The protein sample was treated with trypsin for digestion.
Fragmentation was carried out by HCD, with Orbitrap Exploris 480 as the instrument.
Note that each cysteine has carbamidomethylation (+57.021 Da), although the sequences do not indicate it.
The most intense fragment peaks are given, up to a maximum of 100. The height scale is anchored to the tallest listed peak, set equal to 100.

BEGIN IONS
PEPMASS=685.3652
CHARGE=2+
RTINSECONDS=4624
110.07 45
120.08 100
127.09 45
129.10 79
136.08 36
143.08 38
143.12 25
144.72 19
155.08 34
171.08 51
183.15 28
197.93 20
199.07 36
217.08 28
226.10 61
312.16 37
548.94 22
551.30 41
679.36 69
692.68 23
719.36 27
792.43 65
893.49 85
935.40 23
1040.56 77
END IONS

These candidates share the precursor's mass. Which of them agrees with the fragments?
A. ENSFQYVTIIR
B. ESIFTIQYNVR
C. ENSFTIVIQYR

B. The counts of b and y ions that match are 0 for A, 6 for B and 0 for C.

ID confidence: 0.99
Assigned peaks:
| m/z | ion |
|---|---|
| 120.08 | imm. F |
| 136.08 | imm. Y |
| 199.07 | b2-H2O |
| 217.08 | b2 |
| 312.16 | b3-H2O |
| 551.30 | y4 |
| 679.36 | y5 |
| 792.43 | y6 |
| 893.49 | y7 |
| 1040.56 | y8 |